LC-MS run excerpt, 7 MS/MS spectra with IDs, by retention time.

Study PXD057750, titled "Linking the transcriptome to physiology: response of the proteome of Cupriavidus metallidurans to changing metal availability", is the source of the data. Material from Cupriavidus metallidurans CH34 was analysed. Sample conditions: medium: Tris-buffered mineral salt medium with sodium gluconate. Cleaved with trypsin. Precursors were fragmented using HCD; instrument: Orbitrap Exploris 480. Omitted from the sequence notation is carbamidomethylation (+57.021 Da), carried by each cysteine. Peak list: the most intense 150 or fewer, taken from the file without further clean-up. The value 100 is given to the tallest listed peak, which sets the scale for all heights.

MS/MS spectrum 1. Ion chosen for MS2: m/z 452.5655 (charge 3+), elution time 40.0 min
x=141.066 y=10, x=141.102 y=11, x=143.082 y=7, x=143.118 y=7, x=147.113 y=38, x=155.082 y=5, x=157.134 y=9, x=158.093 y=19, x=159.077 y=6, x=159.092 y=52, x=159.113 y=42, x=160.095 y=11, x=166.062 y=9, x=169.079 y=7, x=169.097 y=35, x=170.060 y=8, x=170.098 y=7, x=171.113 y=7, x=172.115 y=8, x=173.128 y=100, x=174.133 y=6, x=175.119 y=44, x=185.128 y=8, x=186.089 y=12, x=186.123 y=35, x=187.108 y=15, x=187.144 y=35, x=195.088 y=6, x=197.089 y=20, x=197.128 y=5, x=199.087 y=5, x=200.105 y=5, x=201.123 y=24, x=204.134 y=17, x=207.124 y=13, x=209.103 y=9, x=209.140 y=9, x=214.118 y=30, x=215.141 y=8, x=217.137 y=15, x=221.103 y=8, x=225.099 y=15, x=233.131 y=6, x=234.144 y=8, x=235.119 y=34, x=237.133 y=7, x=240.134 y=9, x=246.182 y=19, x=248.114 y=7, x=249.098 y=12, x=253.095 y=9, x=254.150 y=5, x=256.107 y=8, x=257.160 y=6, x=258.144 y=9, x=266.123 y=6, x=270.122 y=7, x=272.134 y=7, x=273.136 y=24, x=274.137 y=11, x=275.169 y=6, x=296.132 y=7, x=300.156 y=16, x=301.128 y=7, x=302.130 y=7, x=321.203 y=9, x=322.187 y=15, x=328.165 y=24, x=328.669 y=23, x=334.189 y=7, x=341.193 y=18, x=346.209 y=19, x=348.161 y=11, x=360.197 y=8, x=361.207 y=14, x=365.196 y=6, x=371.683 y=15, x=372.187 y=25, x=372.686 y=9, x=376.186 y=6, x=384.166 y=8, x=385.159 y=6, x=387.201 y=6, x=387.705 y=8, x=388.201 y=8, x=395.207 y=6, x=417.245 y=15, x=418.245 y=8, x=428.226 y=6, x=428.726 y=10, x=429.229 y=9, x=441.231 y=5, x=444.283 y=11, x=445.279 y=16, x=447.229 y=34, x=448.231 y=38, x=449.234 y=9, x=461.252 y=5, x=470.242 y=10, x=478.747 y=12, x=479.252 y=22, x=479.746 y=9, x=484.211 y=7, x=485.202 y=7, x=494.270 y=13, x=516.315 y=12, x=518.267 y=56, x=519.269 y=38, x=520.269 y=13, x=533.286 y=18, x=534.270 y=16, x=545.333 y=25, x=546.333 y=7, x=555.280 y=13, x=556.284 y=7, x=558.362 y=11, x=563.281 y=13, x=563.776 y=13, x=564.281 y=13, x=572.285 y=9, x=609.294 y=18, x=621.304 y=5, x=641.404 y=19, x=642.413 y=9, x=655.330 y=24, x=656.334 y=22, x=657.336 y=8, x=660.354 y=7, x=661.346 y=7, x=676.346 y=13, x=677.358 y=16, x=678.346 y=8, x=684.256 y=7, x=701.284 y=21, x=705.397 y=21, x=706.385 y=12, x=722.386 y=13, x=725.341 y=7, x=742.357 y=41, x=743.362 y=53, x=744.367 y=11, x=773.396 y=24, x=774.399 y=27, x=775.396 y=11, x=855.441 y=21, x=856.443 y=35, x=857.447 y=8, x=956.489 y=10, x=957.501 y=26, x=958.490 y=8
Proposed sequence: VNWTLSHAGTNR (confidence 99%)
Calculated mass: 1354.6742 Da
Bond coverage: 9 of 11
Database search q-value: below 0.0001
Precursor neutral mass: 1354.675 Da
Marked peaks: y1-NH3 (158.093); immonium W (159.092); immonium W M+1 (160.095); y1 (175.119); a2 (186.123); b2-NH3 (197.089); b2 (214.118); int. HAG (266.123); y2-NH3 (272.134); int. SHA (296.132); y6 2+ (328.165); y7 2+ (371.683); y8 2+ (428.226); y4 (447.229); y9 2+ (478.747); y5 (518.267); y5 M+1 (519.269); y5 M+2 (520.269); b10 2+ (534.270); y6 (655.330); precursor 2+ (678.346); y7 (742.357); y8 (855.441); y9 (956.489)
Probable second peptide in the scan: SIM[+15.9949]LVAQK [z=2] - y1 (147.113); b2 (201.123); y2 (275.169); y3 (346.209); b3 (348.161); y4 (445.279); y5 (558.362); y6 (705.397)

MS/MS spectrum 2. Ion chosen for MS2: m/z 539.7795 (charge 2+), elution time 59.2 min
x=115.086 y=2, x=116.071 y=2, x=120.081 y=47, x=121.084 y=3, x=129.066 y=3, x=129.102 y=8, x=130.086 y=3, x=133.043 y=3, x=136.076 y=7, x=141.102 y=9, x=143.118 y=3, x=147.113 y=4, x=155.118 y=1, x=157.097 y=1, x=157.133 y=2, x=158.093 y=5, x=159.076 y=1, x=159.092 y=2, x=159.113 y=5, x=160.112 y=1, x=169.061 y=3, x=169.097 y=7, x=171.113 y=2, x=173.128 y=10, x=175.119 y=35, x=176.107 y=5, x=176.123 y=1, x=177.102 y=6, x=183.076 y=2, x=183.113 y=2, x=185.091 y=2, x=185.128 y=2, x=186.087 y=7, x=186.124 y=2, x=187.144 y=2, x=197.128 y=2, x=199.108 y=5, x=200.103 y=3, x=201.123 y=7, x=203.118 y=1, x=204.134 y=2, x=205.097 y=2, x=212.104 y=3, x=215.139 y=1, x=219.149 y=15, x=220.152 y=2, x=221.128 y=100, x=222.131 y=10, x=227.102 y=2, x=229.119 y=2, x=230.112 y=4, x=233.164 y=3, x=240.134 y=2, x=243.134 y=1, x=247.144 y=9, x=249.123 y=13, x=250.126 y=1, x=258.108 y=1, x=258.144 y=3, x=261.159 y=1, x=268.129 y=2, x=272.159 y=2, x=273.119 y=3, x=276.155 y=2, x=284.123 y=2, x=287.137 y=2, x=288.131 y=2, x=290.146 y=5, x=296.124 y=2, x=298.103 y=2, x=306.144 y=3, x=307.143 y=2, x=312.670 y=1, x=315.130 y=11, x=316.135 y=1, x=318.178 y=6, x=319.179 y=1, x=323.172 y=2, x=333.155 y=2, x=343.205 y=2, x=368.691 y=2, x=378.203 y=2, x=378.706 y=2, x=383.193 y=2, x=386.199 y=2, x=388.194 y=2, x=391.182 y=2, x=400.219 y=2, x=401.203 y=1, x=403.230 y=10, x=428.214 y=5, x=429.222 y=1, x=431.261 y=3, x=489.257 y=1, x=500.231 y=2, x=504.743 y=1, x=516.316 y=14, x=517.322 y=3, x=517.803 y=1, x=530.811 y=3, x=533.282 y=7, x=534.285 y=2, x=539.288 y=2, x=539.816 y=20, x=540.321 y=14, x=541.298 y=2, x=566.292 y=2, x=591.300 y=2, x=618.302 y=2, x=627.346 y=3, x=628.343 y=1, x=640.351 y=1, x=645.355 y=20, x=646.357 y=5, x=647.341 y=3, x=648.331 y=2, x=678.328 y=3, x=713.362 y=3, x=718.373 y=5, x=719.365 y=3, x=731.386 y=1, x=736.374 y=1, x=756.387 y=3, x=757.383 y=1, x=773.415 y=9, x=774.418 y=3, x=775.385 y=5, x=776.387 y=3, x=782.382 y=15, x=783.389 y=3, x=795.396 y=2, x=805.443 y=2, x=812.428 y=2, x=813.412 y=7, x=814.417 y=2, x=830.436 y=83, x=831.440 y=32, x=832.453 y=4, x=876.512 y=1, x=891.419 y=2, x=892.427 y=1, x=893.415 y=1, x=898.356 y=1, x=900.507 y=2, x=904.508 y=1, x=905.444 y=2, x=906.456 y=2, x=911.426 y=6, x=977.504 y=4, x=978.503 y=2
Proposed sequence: TFGQEIIDR (confidence 99%)
Calculated mass: 1077.5455 Da
Bond coverage: 8 of 8
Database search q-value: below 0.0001
Precursor neutral mass: 1077.544 Da
Marked peaks: immonium F (120.081); immonium F M+1 (121.084); y1-NH3 (158.093); y1 (175.119); y1 M+1 (176.123); int. FG-CO (177.102); int. GQ (186.087); int. ID-CO (201.123); int. FG (205.097); int. EI-CO (215.139); a2 (221.128); a2 M+1 (222.131); int. ID (229.119); int. QE-CO (230.112); int. EI (243.134); b2 (249.123); b2 M+1 (250.126); int. QE (258.108); y2-NH3 (273.119); b3-H2O (288.131); y2 (290.146); b3 (306.144); int. GQE (315.130); int. GQE M+1 (316.135); int. FGQ (333.155); y6-H2O 2+ (378.203); y6-H2O 2+ M+1 (378.706); y3-NH3 (386.199); y3 (403.230); int. GQEI (428.214); y8 2+ (489.257); y4 (516.316); y4 M+1 (517.322); y5-H2O (627.346); y5 (645.355); y5 M+1 (646.357); y6-NH3 (756.387); y6-NH3 M+1 (757.383); y6 (773.415); y6 M+1 (774.418); y7-H2O (812.428); y7-NH3 (813.412); y7-NH3 M+1 (814.417); y7 (830.436); y7 M+1 (831.440); y8 (977.504); y8 M+1 (978.503)

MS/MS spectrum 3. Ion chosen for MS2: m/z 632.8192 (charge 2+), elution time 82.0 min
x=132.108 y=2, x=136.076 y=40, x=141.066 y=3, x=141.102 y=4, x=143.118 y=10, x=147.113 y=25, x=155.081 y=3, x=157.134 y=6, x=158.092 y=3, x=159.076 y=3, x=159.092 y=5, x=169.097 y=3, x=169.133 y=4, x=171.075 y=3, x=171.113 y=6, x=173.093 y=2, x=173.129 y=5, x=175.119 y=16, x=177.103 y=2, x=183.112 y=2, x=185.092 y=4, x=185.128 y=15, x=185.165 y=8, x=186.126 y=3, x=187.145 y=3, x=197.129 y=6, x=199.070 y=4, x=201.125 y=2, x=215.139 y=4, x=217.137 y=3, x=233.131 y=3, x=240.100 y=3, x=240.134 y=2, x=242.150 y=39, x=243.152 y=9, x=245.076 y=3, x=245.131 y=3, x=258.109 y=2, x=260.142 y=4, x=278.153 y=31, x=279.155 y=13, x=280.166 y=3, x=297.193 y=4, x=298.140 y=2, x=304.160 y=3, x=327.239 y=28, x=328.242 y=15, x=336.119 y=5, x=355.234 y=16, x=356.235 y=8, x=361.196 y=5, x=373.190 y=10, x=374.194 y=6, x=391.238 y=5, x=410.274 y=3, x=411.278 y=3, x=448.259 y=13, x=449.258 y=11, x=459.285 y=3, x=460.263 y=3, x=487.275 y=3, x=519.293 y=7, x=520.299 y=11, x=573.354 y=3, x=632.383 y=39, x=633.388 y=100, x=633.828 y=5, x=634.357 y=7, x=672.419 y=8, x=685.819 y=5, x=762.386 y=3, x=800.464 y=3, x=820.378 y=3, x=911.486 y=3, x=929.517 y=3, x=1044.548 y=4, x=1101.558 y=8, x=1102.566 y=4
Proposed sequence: YGDEQVLVWR (confidence 99%)
Calculated mass: 1263.6248 Da
Bond coverage: 9 of 9
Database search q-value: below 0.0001
Precursor neutral mass: 1263.624 Da
Marked peaks: immonium Y (136.076); y1-NH3 (158.092); immonium W (159.092); y1 (175.119); b3 (336.119); y2 (361.196); y3 (460.263); y4 (573.354); y5 (672.419); y6 (800.464); y7 (929.517); y8 (1044.548); y9 (1101.558); y9 M+1 (1102.566)

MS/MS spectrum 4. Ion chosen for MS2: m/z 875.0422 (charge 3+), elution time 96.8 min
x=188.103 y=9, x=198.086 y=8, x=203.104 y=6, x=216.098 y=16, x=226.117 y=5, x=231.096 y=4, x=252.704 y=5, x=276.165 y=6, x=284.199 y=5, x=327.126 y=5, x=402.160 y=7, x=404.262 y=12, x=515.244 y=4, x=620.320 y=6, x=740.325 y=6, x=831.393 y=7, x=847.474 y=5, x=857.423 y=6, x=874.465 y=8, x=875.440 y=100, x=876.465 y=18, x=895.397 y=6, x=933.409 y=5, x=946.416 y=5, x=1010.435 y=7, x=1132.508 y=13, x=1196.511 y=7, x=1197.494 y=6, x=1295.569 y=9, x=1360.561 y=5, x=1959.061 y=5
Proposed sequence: NTEGLLM[+15.9949]TDSWYWDM[+15.9949]NDDTRK (confidence 90%)
Calculated mass: 2622.1003 Da
Bond coverage: 7 of 20
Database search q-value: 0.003
Precursor neutral mass: 2622.105 Da
Marked peaks: a2 (188.103); b2-H2O (198.086); int. TE-CO (203.104); b2 (216.098); int. TE (231.096); int. GLL (284.199); b3-H2O (327.126); b4 (402.160); y3 (404.262); b5 (515.244); y7-CH4SO (831.393); y7 (895.397); y8 (1010.435); y9-CH4SO (1132.508); y9 (1196.511); y10-CH4SO (1295.569)

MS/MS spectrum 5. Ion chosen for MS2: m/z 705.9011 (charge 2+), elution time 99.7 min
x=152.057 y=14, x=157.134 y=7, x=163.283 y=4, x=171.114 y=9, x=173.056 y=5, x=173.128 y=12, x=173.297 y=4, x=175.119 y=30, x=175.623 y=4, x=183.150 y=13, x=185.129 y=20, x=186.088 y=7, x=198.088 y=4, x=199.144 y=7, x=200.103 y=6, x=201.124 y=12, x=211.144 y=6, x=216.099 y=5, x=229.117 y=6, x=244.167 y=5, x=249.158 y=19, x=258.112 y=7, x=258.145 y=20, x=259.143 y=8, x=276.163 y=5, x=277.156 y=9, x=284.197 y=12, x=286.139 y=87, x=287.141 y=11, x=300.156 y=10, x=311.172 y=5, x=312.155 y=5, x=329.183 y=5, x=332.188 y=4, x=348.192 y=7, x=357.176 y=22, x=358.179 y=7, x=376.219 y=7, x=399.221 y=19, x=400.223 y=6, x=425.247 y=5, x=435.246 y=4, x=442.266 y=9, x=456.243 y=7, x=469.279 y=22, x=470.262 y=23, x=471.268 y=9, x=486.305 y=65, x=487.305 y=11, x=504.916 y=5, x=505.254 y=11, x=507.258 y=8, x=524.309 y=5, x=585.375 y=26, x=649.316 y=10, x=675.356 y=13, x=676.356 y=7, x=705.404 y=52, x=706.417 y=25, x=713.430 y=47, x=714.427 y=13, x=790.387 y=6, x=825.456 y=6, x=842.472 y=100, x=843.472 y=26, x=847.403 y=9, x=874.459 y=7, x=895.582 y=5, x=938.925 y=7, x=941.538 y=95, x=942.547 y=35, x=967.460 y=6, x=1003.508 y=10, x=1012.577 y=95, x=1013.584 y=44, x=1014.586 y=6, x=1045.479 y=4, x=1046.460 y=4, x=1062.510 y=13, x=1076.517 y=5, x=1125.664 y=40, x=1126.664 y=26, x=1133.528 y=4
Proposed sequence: DGILAVEQVPLTR (confidence 99%)
Calculated mass: 1409.7878 Da
Bond coverage: 10 of 12
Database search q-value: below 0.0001
Precursor neutral mass: 1409.788 Da
Marked peaks: int. LA-CO (157.134); int. GI (171.114); b2 (173.056); y1 (175.119); int. PL-CO (183.150); int. LA (185.129); int. VE-CO (201.124); int. PL (211.144); int. VE (229.117); a3 (258.145); y2-NH3 (259.143); y2 (276.163); int. GIL (284.197); b3 (286.139); b3 M+1 (287.141); int. AVE (300.156); int. VEQ (357.176); int. VEQ M+1 (358.179); b4 (399.221); b4 M+1 (400.223); a5 (442.266); int. VEQV (456.243); y4-NH3 (469.279); b5 (470.262); b5 M+1 (471.268); y4 (486.305); y4 M+1 (487.305); y5 (585.375); y6 (713.430); y6 M+1 (714.427); y7-NH3 (825.456); y7 (842.472); y7 M+1 (843.472); y8 (941.538); y8 M+1 (942.547); y9 (1012.577); y9 M+1 (1013.584); y9 M+2 (1014.586); y10 (1125.664); y10 M+1 (1126.664)

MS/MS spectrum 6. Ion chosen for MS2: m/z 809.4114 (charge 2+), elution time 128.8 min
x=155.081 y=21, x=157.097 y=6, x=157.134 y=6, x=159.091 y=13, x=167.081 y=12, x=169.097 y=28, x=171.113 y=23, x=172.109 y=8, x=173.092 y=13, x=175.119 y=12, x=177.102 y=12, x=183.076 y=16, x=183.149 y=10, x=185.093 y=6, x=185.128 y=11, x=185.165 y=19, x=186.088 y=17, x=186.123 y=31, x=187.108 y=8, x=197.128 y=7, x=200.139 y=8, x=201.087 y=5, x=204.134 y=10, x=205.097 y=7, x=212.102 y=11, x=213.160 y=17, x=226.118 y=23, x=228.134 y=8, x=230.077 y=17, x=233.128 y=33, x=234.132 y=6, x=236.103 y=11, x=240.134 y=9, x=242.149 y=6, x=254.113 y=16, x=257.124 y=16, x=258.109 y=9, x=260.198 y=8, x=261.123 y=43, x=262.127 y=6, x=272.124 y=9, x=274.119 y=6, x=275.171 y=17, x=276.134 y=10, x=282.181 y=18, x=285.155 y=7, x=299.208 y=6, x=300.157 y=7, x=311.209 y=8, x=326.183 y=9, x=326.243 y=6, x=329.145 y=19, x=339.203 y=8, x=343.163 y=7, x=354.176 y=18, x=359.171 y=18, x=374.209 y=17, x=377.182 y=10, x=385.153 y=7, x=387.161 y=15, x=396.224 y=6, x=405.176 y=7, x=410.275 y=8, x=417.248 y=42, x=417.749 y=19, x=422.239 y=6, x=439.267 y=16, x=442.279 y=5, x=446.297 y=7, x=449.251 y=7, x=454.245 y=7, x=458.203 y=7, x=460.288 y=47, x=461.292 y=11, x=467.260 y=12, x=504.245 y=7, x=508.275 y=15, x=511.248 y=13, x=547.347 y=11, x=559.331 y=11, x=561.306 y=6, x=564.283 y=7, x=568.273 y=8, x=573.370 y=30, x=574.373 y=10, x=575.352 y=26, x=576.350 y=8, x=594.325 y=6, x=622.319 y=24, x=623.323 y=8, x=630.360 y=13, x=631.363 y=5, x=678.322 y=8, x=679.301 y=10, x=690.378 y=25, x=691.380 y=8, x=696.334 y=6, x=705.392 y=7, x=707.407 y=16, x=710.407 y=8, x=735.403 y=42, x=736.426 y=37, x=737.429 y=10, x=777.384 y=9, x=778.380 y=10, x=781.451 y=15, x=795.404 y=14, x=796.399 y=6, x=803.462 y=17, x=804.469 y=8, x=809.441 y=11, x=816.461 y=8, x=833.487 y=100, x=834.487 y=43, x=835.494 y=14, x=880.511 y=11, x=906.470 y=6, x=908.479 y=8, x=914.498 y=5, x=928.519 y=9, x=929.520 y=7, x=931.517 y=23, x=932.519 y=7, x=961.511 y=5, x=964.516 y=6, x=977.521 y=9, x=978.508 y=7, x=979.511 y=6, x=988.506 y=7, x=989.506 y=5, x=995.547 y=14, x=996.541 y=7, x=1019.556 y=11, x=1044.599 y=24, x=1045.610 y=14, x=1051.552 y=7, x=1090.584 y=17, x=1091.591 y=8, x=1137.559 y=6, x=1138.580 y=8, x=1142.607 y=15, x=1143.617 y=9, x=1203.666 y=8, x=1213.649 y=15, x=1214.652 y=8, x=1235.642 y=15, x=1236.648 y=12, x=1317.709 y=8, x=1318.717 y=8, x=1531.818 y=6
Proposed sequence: EAGFAFDVAYTSVLK (confidence 90%)
Calculated mass: 1616.8086 Da
Bond coverage: 11 of 14
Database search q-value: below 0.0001
Precursor neutral mass: 1616.808 Da
Marked peaks: a2 (173.092); b2-H2O (183.076); b2 (201.087); b3 (258.109); y2 (260.198); a4 (377.182); b4-H2O (387.161); b4 (405.176); y4 (446.297); b5-H2O (458.203); y5 (547.347); y6 (710.407); y7 (781.451); y8 (880.511); y9-H2O (977.521); y9-NH3 (978.508); y9-NH3 M+1 (979.511); y9 (995.547); y9 M+1 (996.541); y10 (1142.607); y10 M+1 (1143.617); y11 (1213.649); y11 M+1 (1214.652)

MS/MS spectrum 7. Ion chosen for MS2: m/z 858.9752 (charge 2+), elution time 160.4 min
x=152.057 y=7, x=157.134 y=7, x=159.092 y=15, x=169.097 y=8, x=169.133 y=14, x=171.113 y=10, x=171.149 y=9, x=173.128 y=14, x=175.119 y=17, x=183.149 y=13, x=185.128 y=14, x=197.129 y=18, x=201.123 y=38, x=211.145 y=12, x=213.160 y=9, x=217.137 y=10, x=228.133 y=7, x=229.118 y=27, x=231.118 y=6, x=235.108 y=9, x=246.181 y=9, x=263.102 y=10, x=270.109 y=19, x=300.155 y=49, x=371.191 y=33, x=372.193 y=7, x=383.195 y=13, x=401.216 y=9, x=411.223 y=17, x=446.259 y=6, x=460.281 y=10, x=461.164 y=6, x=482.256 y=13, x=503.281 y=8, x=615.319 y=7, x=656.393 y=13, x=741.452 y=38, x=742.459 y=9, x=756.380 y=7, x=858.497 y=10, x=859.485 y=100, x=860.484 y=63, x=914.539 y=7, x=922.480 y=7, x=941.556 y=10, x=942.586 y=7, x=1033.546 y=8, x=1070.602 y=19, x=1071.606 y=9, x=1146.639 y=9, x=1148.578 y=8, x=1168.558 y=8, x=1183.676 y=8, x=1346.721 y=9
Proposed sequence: DIAAYIESLPGDLVLK (confidence 90%)
Calculated mass: 1715.9346 Da
Bond coverage: 7 of 15
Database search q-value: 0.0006
Precursor neutral mass: 1715.936 Da
Marked peaks: a2 (201.123); b2 (229.118); int. PGD (270.109); b3 (300.155); b4 (371.191); b4 M+1 (372.193); int. PGDLV (482.256); y7 (741.452); y7 M+1 (742.459); y9 (941.556); y10 (1070.602); y10 M+1 (1071.606); y11 (1183.676)